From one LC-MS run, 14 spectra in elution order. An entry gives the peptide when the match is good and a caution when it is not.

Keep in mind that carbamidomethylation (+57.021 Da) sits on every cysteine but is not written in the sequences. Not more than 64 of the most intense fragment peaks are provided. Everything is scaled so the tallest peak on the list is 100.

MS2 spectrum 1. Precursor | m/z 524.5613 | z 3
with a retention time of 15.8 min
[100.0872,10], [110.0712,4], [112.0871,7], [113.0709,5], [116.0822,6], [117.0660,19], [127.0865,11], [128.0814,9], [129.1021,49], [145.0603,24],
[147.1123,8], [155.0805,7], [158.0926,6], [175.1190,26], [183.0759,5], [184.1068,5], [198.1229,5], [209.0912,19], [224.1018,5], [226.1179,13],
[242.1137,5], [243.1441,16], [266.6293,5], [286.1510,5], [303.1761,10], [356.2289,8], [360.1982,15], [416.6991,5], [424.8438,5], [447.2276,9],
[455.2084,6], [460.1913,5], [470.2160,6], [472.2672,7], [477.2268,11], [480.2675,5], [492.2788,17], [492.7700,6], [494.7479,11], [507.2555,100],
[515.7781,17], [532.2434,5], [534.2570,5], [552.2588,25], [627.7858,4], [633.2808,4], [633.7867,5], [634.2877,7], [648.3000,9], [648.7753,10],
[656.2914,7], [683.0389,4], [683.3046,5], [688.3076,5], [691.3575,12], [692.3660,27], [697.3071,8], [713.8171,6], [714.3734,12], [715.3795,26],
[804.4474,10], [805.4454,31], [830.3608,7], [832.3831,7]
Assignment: none found
Measured neutral mass: 1570.662 Da

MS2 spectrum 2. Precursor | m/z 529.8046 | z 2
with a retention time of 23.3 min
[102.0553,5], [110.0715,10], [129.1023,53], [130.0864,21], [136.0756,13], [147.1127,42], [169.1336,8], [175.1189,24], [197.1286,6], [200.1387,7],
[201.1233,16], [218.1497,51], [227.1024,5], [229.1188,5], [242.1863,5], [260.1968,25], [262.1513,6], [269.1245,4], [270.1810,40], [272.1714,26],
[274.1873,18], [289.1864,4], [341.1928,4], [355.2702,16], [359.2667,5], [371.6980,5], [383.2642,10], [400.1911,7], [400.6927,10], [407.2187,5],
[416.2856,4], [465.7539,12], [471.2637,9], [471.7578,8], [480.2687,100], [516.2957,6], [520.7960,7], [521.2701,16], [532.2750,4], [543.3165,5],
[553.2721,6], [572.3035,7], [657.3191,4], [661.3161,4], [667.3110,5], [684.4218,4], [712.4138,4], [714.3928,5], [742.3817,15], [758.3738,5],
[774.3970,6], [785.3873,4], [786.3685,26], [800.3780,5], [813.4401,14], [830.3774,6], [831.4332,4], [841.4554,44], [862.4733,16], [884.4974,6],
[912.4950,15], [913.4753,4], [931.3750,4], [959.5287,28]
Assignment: VPYRPVEAK - 0.90
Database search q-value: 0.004; Organism: Marchantia polymorpha; Measured neutral mass: 1057.595 Da; Order taken from the database: Y3-R4, P5-V6
What each peak is:
- immonium E, 102.0553
- y1-H2O, 129.1023
- y1-NH3, 130.0864
- immonium Y, 136.0756
- y1, 147.1127
- a2, 169.1336
- b2, 197.1286
- y2-H2O, 200.1387
- y2-NH3, 201.1233
- y2, 218.1497
- internal VE, 229.1188
- y8-H2O++, 471.2637
- y8-NH3++, 471.7578
- y8++, 480.2687
- b4, 516.2957
- parent-H2O++, 520.7960
- y5, 543.3165
- a6, 684.4218
- b6, 712.4138
- b7, 841.4554
- y7, 862.4733
- a8, 884.4974
- b8, 912.4950
- y8, 959.5287

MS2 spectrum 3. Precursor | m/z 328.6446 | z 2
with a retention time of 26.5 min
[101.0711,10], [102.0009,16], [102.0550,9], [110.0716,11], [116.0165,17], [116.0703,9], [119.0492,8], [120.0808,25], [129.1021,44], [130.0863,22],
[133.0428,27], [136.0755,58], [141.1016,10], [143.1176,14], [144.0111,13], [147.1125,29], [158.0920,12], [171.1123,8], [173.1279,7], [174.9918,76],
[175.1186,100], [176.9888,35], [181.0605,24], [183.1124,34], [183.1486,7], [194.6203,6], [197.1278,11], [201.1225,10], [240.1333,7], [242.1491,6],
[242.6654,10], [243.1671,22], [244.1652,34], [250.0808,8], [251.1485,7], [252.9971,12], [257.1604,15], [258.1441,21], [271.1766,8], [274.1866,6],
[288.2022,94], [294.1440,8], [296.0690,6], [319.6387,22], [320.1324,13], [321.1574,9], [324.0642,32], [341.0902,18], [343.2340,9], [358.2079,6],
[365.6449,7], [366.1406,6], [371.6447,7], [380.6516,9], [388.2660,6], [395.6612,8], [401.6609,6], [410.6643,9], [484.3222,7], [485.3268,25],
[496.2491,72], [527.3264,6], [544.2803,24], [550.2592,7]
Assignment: no confident match
Measured neutral mass: 655.275 Da

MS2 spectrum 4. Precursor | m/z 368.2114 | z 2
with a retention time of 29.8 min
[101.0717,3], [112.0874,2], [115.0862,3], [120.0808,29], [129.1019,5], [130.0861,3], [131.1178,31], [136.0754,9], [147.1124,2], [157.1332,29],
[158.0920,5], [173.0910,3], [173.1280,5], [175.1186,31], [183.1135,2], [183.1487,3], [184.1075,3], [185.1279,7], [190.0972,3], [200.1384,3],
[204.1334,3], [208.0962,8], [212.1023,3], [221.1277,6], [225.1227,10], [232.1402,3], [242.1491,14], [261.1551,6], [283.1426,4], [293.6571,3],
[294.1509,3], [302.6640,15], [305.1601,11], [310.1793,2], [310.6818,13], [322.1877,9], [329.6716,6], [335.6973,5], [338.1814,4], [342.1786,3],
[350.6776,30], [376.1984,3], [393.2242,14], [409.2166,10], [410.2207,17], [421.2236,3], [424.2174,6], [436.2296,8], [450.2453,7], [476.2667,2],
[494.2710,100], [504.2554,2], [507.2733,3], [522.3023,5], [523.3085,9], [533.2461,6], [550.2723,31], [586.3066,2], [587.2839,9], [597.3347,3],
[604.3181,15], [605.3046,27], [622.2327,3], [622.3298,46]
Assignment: IAGGVYR - 0.55 or anything else - 0.45
Measured neutral mass: 734.408 Da
What each peak is:
- immonium R-NH3, 112.0874
- immonium Y, 136.0754
- a2, 157.1332
- y1-NH3, 158.0920
- y1, 175.1186
- b2, 185.1279
- b3, 242.1491
- y2, 338.1814
- y4, 494.2710
- y6-NH3, 605.3046
- y6, 622.3298

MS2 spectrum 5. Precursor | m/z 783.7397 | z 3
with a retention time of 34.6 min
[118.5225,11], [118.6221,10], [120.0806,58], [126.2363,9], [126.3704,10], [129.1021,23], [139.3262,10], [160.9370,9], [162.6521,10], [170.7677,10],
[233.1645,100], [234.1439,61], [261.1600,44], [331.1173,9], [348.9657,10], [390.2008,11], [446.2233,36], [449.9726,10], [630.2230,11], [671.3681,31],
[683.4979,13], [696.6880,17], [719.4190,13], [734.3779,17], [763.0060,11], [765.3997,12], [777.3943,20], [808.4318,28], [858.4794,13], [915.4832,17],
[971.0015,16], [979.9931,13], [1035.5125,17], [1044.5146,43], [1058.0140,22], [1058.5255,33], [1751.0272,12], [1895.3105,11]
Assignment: unidentified
Measured neutral mass: 2348.197 Da

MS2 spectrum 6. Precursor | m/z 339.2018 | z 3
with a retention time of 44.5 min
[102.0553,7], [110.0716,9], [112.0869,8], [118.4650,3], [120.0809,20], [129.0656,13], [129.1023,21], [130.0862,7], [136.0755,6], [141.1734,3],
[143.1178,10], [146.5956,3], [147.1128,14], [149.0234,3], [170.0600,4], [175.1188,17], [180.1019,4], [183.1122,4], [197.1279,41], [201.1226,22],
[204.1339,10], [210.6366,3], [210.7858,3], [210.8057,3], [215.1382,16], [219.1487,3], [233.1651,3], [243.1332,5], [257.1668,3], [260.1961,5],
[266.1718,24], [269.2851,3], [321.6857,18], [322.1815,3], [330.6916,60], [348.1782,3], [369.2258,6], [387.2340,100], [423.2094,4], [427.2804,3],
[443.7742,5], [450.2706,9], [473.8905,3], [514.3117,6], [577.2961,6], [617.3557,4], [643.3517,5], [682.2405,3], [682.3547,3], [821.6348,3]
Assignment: EILESLRR - 0.95
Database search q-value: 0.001; Organism: Marchantia polymorpha; Measured neutral mass: 1014.584 Da; Order taken from the database: S5-R7
What each peak is:
- a1, 102.0553
- immonium R-NH3, 112.0869
- y1, 175.1188
- internal SL-H2O, 183.1122
- internal SL, 201.1226
- a2, 215.1382
- b2, 243.1332
- y4-H2O++, 257.1668
- y4++, 266.1718
- y5-H2O++, 321.6857
- y5-NH3++, 322.1815
- y5++, 330.6916
- y6++, 387.2340
- y3-NH3, 427.2804
- y7++, 443.7742
- y4-NH3, 514.3117
- y5-NH3, 643.3517

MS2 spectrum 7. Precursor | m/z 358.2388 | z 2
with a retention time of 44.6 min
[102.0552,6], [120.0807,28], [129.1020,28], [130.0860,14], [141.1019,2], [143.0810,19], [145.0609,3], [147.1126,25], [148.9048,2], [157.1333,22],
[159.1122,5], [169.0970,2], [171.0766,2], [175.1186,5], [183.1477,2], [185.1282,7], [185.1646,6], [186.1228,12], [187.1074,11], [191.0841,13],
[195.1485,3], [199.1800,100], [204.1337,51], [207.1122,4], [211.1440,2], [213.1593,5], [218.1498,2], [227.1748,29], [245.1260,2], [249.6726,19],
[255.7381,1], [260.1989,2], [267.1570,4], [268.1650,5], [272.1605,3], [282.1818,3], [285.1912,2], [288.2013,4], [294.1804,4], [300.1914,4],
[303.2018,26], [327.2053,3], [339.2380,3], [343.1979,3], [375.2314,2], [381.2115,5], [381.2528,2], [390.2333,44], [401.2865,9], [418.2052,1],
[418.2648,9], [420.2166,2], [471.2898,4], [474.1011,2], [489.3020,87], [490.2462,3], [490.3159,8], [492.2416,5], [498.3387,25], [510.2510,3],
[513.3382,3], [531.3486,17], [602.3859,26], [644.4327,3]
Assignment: LLVSVGK - 0.98
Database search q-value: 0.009; Measured neutral mass: 714.463 Da; Order taken from the database: none
What each peak is:
- y1-H2O, 129.1020
- y1-NH3, 130.0860
- y1, 147.1126
- internal LV-CO, 185.1646
- y2-H2O, 186.1228
- y2-NH3, 187.1074
- a2, 199.1800
- y2, 204.1337
- internal LV, 213.1593
- b2, 227.1748
- internal LVS-H2O, 282.1818
- y3-H2O, 285.1912
- internal LVS, 300.1914
- y3, 303.2018
- internal VSVG, 343.1979
- y4, 390.2333
- y5-H2O, 471.2898
- y5, 489.3020
- y6, 602.3859

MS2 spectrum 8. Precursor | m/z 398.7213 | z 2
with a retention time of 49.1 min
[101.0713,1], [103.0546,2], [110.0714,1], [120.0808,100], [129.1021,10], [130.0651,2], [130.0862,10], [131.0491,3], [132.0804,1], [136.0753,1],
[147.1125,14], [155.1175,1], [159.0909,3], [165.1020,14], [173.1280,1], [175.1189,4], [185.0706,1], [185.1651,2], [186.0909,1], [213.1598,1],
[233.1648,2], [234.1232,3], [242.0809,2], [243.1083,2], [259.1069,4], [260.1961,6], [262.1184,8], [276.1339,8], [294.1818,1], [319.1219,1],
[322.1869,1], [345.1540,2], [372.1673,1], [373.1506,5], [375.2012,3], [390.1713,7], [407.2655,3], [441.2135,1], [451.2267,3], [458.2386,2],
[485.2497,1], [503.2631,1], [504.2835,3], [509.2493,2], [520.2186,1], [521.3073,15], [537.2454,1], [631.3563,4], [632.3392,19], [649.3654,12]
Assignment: FQAGVFK - 0.45 or anything else - 0.55
Measured neutral mass: 795.428 Da
What each peak is:
- immonium Q, 101.0713
- immonium F, 120.0808
- y1-H2O, 129.1021
- y1-NH3, 130.0862
- y1, 147.1125
- b2-NH3, 259.1069
- b2, 276.1339
- y2, 294.1818
- internal AGVF, 375.2012
- b5-H2O, 485.2497
- b5, 503.2631
- y5-NH3, 504.2835
- y5, 521.3073
- y6-NH3, 632.3392
- y6, 649.3654

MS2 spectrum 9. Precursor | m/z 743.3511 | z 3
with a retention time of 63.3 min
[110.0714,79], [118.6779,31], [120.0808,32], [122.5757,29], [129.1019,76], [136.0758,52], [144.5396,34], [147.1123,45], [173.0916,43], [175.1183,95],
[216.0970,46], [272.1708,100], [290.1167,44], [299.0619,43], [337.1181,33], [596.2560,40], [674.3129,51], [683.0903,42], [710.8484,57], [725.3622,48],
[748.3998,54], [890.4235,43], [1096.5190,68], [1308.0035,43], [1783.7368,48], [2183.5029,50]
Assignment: unknown
Measured neutral mass: 2227.031 Da

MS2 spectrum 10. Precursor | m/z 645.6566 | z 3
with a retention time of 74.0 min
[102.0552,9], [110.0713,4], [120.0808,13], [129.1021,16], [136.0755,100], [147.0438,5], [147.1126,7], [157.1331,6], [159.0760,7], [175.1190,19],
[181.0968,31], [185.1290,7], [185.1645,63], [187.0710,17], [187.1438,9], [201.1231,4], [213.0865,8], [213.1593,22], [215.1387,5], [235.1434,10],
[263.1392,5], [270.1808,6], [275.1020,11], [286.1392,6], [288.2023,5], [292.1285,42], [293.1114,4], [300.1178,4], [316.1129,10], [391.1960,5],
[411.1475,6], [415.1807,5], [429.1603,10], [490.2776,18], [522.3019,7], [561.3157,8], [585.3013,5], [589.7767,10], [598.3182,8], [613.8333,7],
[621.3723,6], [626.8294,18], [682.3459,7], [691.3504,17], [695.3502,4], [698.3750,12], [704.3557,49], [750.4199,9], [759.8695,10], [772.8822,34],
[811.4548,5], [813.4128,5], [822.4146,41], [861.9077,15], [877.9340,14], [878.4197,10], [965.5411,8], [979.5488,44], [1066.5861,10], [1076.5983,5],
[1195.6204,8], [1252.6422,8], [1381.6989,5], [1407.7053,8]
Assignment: IVGEEPDSEPALHCILR - 0.98
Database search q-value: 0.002; Measured neutral mass: 1933.948 Da; Order taken from the database: I1-V2, P6-D7, S8-E9, P10-A11, C14-I15
What each peak is:
- immonium E, 102.0552
- immonium H, 110.0713
- y1, 175.1190
- a2, 185.1645
- b2, 213.1593
- b3, 270.1808
- internal VGE, 286.1392
- y2, 288.2023
- internal PDS, 300.1178
- internal GEE, 316.1129
- internal VGEE, 415.1807
- internal EPDS, 429.1603
- y8++, 490.2776
- y4, 561.3157
- y10++, 598.3182
- y12-H2O++, 695.3502
- y5, 698.3750
- y12++, 704.3557
- y13-H2O++, 759.8695
- y6, 811.4548
- y15++, 861.9077
- y8, 979.5488
- y10, 1195.6204
- y12, 1407.7053
Looks chimeric with: YQVYEGETSKEVFSLR [z=3] - b2 292.1285, b3 391.1960, y4 522.3019, y5 621.3723, y8 965.5411, y9 1066.5861, y11 1252.6422, y12 1381.6989

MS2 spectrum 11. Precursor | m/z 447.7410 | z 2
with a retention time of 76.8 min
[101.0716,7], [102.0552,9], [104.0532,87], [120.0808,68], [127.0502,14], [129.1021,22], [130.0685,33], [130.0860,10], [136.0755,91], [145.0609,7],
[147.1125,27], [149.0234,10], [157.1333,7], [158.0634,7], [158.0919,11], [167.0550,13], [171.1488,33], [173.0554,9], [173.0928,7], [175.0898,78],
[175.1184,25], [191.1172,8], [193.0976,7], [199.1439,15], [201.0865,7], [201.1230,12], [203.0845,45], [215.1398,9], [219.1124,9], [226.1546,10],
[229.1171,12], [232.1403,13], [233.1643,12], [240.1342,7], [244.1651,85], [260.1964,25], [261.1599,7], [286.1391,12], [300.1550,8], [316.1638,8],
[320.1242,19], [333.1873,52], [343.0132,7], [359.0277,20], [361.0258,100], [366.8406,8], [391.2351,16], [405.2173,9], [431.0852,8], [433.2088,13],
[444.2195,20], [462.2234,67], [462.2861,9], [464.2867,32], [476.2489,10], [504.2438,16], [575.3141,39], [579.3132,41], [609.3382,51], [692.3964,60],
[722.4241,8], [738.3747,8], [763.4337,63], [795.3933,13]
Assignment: MAIDGFLK - 0.95
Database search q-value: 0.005; Organism: Marchantia polymorpha; Measured neutral mass: 893.467 Da; Order taken from the database: G5-F6
What each peak is:
- immonium M, 104.0532
- immonium F, 120.0808
- y1-H2O, 129.1021
- y1-NH3, 130.0860
- y1, 147.1125
- a2, 175.0898
- b2, 203.0845
- y2, 260.1964
- internal IDG, 286.1391
- internal AID, 300.1550
- internal DGF, 320.1242
- internal IDGF, 433.2088
- y4, 464.2867
- y5, 579.3132
- y6, 692.3964
- y7, 763.4337

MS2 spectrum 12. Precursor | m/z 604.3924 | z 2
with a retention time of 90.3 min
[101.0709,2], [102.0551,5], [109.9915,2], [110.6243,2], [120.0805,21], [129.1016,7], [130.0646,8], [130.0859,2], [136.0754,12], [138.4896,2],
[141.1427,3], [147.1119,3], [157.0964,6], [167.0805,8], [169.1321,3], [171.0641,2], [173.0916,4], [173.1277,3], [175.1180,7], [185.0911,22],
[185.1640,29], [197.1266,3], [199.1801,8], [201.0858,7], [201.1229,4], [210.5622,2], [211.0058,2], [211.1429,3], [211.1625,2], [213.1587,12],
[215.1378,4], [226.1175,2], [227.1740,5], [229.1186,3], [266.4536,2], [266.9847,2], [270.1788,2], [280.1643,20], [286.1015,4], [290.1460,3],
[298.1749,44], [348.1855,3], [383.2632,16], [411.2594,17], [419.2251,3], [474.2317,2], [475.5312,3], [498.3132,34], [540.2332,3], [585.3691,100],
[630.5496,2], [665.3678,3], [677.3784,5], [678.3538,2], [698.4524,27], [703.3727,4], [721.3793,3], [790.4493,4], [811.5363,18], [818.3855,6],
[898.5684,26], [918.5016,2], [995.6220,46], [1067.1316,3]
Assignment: VLPSIIPILSR - 0.95
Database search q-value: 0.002; Measured neutral mass: 1206.770 Da; Order taken from the database: V1-L2, P7-S10
What each peak is:
- internal PS-CO, 157.0964
- internal PS-H2O, 167.0805
- internal SI-CO, 173.1277
- y1, 175.1180
- internal PS, 185.0911
- a2, 185.1640
- internal II-CO, 199.1801
- internal SI, 201.1229
- internal LP, 211.1429
- b2, 213.1587
- internal II, 227.1740
- internal LPS-H2O, 280.1643
- internal LPS, 298.1749
- internal LPSI, 411.2594
- y9++, 498.3132
- y5, 585.3691
- y6, 698.4524
- y7, 811.5363
- y8, 898.5684
- y9, 995.6220

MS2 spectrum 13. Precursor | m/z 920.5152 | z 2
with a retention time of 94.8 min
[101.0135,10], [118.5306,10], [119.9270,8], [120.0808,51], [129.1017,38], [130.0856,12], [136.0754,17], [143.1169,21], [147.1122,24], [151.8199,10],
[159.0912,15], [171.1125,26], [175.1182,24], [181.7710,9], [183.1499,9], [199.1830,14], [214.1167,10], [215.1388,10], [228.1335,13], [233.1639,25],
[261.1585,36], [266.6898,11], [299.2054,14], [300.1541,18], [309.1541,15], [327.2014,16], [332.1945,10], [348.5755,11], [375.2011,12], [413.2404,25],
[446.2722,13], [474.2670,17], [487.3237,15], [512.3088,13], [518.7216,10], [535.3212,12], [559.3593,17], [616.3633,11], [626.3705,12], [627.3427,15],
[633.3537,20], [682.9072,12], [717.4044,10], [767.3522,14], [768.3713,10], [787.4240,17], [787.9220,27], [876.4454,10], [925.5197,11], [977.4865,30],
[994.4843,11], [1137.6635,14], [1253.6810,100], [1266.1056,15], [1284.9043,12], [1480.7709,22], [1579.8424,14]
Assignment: IFVGGLPYYLTEVQIK - 0.90
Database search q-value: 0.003; Measured neutral mass: 1839.016 Da; Order taken from the database: I1-F2, V3-G5, P7-L10, V13-I15
What each peak is:
- immonium F, 120.0808
- y1-H2O, 129.1017
- y1-NH3, 130.0856
- immonium Y, 136.0754
- y1, 147.1122
- internal VGG, 214.1167
- internal GGL, 228.1335
- a2, 233.1639
- b2, 261.1585
- internal VGGL, 327.2014
- a5, 446.2722
- b5, 474.2670
- y4, 487.3237
- y5, 616.3633
- y10++, 627.3427
- y6, 717.4044
- internal PYYLTE, 767.3522
- y10, 1253.6810
- y14, 1579.8424

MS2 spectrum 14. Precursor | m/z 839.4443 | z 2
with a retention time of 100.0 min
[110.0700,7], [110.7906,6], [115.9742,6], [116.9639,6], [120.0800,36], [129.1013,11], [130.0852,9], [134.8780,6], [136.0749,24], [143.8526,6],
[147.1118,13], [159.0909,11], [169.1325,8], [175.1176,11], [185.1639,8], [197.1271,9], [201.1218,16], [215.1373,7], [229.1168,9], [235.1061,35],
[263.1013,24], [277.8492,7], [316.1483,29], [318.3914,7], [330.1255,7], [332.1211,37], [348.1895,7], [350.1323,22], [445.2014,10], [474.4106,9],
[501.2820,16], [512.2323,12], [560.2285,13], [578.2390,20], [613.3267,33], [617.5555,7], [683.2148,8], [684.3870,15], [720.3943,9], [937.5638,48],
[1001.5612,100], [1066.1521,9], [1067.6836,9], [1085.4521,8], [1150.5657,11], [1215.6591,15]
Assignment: DFSLDVPAILM[+15.9949]AIEK - 0.90
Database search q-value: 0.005; Measured neutral mass: 1676.874 Da; Order taken from the database: D1-F2, P7-I9, L10-E14
What each peak is:
- immonium F, 120.0800
- y1-H2O, 129.1013
- y1-NH3, 130.0852
- y1, 147.1118
- internal VP-CO, 169.1325
- internal VP, 197.1271
- internal SL, 201.1218
- internal LD, 229.1168
- a2, 235.1061
- b2, 263.1013
- internal SLD, 316.1483
- b3-H2O, 332.1211
- internal FSL, 348.1895
- b3, 350.1323
- b4-H2O, 445.2014
- y9++, 501.2820
- b5-H2O, 560.2285
- b5, 578.2390
- y6, 720.3943
- y9-CH4SO, 937.5638
- y9, 1001.5612
- y11, 1215.6591

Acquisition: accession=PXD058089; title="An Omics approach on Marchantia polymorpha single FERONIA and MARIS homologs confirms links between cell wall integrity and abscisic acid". The sample was obtained from Marchantia polymorpha. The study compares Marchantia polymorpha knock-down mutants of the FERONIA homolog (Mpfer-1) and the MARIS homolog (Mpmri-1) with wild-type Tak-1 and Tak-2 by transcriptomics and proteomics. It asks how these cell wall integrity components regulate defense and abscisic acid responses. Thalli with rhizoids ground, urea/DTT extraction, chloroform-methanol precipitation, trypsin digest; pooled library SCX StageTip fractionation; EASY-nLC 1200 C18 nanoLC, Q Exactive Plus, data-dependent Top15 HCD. Recorded for this sample: run type: fraction series; material: thallus with rhizoids; pooled conditions: Tak-1, Tak-2, Mpfer-1, Mpmri-1; extract: strong cation exchange fractionation; fraction: SCX fraction 8. The peptides result from digestion with trypsin. The fragmentation method was HCD, and the measurements were made on Q Exactive Plus.